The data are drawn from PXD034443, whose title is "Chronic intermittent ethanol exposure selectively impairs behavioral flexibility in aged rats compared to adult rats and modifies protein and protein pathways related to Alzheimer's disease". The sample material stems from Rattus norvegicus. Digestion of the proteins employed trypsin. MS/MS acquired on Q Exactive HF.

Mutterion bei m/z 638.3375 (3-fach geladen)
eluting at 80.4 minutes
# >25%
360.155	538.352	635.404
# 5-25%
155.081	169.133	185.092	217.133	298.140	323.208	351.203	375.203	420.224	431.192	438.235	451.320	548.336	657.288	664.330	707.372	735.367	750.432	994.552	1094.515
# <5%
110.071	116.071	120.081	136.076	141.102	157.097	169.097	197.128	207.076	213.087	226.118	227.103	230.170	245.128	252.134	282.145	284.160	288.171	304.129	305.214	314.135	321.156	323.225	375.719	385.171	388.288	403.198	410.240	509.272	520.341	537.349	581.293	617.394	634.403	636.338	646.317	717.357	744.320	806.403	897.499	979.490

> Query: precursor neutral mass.
The expression (m/z − 1.00728) × 3 evaluates to 1911.991 Da.

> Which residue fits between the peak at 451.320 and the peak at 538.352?
With a residue mass of 87.032, serine (S) matches the gap of 87.032.

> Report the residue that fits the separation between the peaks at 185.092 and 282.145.
The spacing of 97.053 matches proline (P), whose residue mass is 97.053.

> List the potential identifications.
[Acetyl]-AAPGPVSPEAPFDPSK[TMTpro]
Posterior probability: 0.95

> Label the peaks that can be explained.
120.081: immonium F
141.102: AP-CO internal
155.081: PG internal
157.097: a_2
169.097: AP internal
169.133: PV-CO internal
185.092: b_2
197.128: PV internal
213.087: DP internal
217.133: PF-CO internal
226.118: APG internal
227.103: PE internal
245.128: PF internal
252.134: PGP internal
282.145: b_3
284.160: PVS internal
298.140: PEA internal
305.214: cleaved tag
314.135: SPE internal
321.156: b_4-H2O
351.203: PGPV internal
360.155: PFD internal
375.719: y_4^2
385.171: SPEA internal
431.192: APFD internal
438.235: PGPVS internal
451.320: y_1
520.341: y_2-H2O
538.352: y_2
581.293: PVSPEA internal
617.394: y_3-H2O
635.404: y_3
657.288: PEAPFD internal
750.432: y_4
897.499: y_5
994.552: y_6

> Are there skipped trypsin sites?
None were missed.

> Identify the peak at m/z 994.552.
The ion y_6 gives the peak at m/z 994.552; it corresponds to the last 6 residues (PFDPSK), charge 1+.

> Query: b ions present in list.
b2 and b3.